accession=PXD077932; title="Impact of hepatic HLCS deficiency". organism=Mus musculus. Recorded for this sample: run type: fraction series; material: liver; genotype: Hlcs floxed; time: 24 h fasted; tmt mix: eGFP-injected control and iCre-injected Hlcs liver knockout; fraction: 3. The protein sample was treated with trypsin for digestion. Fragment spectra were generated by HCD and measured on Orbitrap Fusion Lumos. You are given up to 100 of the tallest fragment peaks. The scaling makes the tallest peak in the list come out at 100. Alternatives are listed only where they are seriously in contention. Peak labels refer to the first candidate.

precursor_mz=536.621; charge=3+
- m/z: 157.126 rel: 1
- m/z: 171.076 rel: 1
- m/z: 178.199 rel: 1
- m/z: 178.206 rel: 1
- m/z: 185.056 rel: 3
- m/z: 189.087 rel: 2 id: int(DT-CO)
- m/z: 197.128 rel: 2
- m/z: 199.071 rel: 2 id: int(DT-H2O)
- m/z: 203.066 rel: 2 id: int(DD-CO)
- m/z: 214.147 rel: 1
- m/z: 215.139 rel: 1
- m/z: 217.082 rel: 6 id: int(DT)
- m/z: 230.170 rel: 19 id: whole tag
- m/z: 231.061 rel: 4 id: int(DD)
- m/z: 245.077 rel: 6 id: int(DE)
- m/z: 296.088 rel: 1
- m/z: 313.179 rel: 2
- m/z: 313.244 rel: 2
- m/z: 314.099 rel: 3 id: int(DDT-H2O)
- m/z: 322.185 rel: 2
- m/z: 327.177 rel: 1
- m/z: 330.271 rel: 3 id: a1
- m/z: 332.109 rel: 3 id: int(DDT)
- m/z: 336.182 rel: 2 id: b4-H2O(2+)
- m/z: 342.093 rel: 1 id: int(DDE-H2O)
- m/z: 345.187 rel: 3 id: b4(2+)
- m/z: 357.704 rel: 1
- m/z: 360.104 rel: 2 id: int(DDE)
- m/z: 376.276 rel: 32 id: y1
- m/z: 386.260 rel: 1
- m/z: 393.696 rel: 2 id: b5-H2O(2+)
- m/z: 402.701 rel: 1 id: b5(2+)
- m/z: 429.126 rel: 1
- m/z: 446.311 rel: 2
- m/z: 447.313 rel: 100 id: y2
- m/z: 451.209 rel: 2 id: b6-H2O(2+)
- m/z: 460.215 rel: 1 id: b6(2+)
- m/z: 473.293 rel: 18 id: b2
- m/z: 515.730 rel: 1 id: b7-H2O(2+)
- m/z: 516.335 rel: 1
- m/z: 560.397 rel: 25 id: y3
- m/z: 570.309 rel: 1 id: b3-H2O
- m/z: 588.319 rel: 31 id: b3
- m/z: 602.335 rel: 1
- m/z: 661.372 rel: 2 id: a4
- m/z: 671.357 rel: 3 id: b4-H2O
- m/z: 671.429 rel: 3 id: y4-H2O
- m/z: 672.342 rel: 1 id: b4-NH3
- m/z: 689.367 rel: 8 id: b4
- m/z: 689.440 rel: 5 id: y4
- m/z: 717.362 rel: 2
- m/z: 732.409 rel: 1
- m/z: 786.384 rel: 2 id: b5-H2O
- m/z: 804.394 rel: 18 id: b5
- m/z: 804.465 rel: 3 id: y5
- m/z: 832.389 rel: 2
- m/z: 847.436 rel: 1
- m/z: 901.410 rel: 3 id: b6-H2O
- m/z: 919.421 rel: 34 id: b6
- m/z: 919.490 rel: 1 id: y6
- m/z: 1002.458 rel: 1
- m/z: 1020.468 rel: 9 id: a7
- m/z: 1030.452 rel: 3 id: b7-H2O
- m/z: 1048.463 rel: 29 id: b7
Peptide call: K[+229.1629]DDTDDEIAK[+229.1629]
ID confidence: fairly confident, 90%
PTMs: a TMT 6/10/11-plex tag on K1 and a TMT 6/10/11-plex tag on K10
Chemical formula: C62[13C]8H116N14[15N]2O26
Calculated mass: 1606.8456 Da
Explained intensity: 92%
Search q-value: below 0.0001
Source protein: Calnexin (Canx, P35564)
Residues: 91-100
Protein's organism: Mus musculus
Observed mass: 1606.841 Da